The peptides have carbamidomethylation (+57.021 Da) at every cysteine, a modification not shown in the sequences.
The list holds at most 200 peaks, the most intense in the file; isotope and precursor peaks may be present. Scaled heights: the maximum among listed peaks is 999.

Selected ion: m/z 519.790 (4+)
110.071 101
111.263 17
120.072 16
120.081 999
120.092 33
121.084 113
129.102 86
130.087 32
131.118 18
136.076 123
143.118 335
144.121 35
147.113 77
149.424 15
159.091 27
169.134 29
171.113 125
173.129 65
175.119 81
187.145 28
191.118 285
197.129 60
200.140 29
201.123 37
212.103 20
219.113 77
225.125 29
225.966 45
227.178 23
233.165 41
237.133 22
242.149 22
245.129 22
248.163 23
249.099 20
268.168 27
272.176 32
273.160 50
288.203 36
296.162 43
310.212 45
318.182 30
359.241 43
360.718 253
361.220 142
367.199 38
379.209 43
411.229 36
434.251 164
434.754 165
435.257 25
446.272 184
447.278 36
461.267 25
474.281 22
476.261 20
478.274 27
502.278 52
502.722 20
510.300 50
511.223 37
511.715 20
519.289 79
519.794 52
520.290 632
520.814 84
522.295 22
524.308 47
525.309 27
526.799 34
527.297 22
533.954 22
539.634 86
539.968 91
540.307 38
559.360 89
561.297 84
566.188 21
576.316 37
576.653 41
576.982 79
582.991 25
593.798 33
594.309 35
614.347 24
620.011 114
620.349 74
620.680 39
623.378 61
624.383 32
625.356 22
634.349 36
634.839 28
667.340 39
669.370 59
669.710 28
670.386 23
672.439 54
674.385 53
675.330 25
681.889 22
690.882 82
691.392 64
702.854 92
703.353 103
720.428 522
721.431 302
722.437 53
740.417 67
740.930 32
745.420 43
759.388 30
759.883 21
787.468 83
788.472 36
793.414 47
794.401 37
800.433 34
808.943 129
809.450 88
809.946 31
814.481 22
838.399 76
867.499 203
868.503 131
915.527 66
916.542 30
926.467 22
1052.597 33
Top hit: AFLQHVLSQHQDLLSAIR
Probability correct: 99%
Also possible: -
Intensity explained: 37%; Observed mass: 2075.131 Da
Identified fragments:
m/z 110.071: H immonium
m/z 120.081: F immonium
m/z 121.084: F immonium isotope
m/z 175.119: y1
m/z 191.118: a2
m/z 219.113: b2
m/z 288.203: y2
m/z 359.241: y3
m/z 379.209: LQH internal
m/z 446.272: y4
m/z 447.278: y4 isotope
m/z 478.274: LQHV internal
m/z 526.799: y9^2+
m/z 527.297: y9^2+ isotope
m/z 539.634: y14^3+
m/z 539.968: y14^3+ isotope
m/z 540.307: y14^3+ 2nd isotope
m/z 559.360: y5
m/z 620.011: y16^3+
m/z 620.349: y16^3+ isotope
m/z 620.680: y16^3+ 2nd isotope
m/z 634.349: y11^2+
m/z 672.439: y6
m/z 690.882: y12^2+
m/z 702.854: b12^2+
m/z 703.353: b12^2+ isotope
m/z 740.417: y13^2+
m/z 759.388: b13^2+
m/z 787.468: y7
m/z 788.472: y7 isotope
m/z 800.433: y14-17^2+
m/z 808.943: y14^2+
m/z 809.450: y14^2+ isotope
m/z 809.946: y14^2+ 2nd isotope
m/z 915.527: y8
m/z 1052.597: y9

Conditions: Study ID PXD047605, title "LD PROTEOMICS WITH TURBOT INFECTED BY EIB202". The biological material was derived from Scophthalmus maximus. Sample conditions: material: liver lipid droplets; time: 48 hours post-injection; treatment: PBS injection (control). Protease: trypsin. The spectra come from Q Exactive HF, and fragmentation was by HCD.